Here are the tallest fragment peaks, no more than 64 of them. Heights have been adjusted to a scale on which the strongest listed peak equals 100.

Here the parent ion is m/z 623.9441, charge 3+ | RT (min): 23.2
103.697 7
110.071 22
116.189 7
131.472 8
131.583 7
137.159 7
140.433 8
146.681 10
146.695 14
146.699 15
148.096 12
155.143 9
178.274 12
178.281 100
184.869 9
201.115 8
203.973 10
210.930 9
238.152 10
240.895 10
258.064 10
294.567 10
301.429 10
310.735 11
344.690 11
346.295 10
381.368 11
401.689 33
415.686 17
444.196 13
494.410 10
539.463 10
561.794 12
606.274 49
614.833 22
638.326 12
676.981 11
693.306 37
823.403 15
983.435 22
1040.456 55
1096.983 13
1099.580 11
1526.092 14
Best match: [TMT6plex]-TC[Carbamidomethyl]DSHGC[Carbamidomethyl]GQYTAQR (prob. 90%)
PTMs: a TMT 6/10/11-plex tag on the N-terminus, carbamidomethylation on C2 and carbamidomethylation on C7
Elemental formula: C71[13C]4H117N24[15N]O27S2
Calculated monoisotopic mass: 1868.8097 Da
Error: +0.4 ppm
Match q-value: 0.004
Protein match: Leukocyte cell-derived chemotaxin-2 (LECT2, A0A8C0MJ34)
Protein positions: 82-95
Residues whose order the peaks leave open: T1-D3, G8-Q9, Y10-R14
Peak identities:
110.07	H immonium
415.69	b5++
444.20	b6++
606.27	b3
638.33	y5
693.31	b4
823.40	y7
983.44	y8
1040.46	y9

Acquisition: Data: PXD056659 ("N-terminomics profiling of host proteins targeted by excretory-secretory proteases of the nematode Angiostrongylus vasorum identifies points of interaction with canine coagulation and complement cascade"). Organisms in this study: Canis lupus familiaris and Angiostrongylus vasorum. Experimental condition: material: plasma (citrate); health: healthy; tmt channels: Angiostrongylus vasorum ESP-treated and PBS control, 5 dogs each; extract: post-polymer N-terminal peptides (TAILS). Cleavage enzyme: trypsin. Run on Orbitrap Fusion Lumos, fragmented with HCD.